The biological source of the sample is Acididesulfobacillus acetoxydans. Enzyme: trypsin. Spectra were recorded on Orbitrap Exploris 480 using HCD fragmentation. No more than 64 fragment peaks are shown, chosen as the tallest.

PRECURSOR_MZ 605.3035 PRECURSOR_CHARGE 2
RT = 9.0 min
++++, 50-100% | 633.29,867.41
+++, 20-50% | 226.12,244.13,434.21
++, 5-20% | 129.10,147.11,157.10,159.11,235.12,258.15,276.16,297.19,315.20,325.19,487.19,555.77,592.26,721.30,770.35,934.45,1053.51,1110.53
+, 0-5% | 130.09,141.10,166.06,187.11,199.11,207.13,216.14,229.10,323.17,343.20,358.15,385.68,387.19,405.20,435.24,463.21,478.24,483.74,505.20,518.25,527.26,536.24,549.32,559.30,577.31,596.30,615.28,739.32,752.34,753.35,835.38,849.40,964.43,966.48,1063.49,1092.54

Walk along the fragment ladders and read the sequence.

Precursor neutral mass is 1208.592 Da (m/z 605.3035, charge state 2+).

In the y series, reading runs from the C-terminus and begins at water plus a proton (19.018):
y1 147.11: +128.09 = K
y2 276.16: +129.05 = E
y3 405.20: +129.04 = E
y4 536.24: +131.04 = M
y5 633.29: +97.05 = P
y6 770.35: +137.06 = H
y7 867.41: +97.06 = P
y8 966.48: +99.07 = V
y9 1053.51: +87.03 = S
y10 1110.53: +57.02 = G
From the final y ion to the full peptide (MH+): 99.07 = V

The b series goes from the N-terminus, and its starting value is a proton (1.007):
b 157.10: +156.09 = possibly R, or G + V (order not shown)
b 244.13: +87.03 = S
b 343.20: +99.07 = V
b 577.31: +234.11 = possibly A + Y, or F + S, or H + P (order not shown)
b 934.45: +357.14 = a gap (residues unknown)
b 1063.49: +129.04 = E
The last b ion falls 128.10 short of MH+ minus water, which corresponds to K

The peptide assignment is VGSVPHPMEEK, for which the calculated mass is 1208.586 Da.

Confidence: near certain, 99%
Peak assignments:
129.10	a2
130.09	y1-17
147.11	y1
157.10	b2
159.11	int(SV-28)
187.11	int(SV)
207.13	int(PH-28)
216.14	a3
226.12	b3-18
229.10	int(PM)
235.12	int(PH)
244.13	b3
258.15	y2-18
276.16	y2
315.20	a4
325.19	b4-18
343.20	b4
358.15	int(PME)
385.68	y6^2+
387.19	y3-18
405.20	y3
434.21	y7^2+
463.21	int(PHPM)
483.74	y8^2+
487.19	int(PMEE)
518.25	y9-18^2+
527.26	y9^2+
536.24	y4
549.32	a6
555.77	y10^2+
559.30	b6-18
577.31	b6
592.26	int(PHPME)
596.30	precursor-18^2+
615.28	y5-18
633.29	y5
721.30	int(PHPMEE)
752.34	y6-18
770.35	y6
849.40	y7-18
867.41	y7
934.45	b9
966.48	y8
1053.51	y9
1063.49	b10
1110.53	y10